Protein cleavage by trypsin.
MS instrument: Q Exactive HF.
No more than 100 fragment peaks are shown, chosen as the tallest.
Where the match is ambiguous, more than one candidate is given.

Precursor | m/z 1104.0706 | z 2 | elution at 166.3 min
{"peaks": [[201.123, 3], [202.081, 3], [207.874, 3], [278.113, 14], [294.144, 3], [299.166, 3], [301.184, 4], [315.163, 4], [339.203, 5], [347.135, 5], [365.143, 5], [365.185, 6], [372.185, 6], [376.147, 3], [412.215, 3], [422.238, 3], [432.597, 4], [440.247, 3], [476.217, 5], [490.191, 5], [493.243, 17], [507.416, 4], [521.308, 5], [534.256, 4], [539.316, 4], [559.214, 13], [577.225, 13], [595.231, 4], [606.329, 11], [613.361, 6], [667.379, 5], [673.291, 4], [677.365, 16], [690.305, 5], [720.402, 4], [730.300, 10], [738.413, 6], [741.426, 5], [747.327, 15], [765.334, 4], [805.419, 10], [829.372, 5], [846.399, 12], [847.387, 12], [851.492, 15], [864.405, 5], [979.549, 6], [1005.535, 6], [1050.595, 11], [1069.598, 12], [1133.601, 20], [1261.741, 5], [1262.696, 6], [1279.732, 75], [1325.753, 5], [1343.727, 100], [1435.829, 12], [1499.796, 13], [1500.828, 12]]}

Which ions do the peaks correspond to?
294.144 [y2 +M[+15.9949]K] | 365.185 [y3 +A] | 493.243 [y4 +Q] | 606.329 [y5 +I] | 677.365 [y6 +A] | 805.419 [y7 +Q] | 1005.535 [y9 +TV] | 1133.601 [y11 +GA] | 1343.727 [y13 +PI] | 1499.796 [y15 +GV] | 595.231 [b5] | 765.334 [b7 +LG] | 864.405 [b8 +V] | 301.184 [y3-CH4SO] | 476.217 [y4-NH3] | 613.361 [y6-CH4SO] | 741.426 [y7-CH4SO] | 1069.598 [y11-CH4SO] | 1279.732 [y13-CH4SO] | 376.147 [b3-H2O] | 490.191 [b4-H2O] | 577.225 [b5-H2O] | 690.305 [b6-H2O] | 747.327 [b7-H2O] | 846.399 [b8-H2O] | 847.387 [b8-NH3] | 201.123 [int. SL] | 202.081 [int. NS] | 278.113 [int. YN] | 315.163 [int. NSL] | 339.203 [int. PIGA] | 347.135 [int. QAM[+15.9949]] | 365.143 [int. YNS] | 372.185 [int. NSLG] | 440.247 [int. PIGAT] | 539.316 [int. PIGATV]

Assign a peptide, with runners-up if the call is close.
  ETYNSLGVPIGATVQAIQAM[+15.9949]K (confidence 99%)

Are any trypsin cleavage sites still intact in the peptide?
No missed cleavages.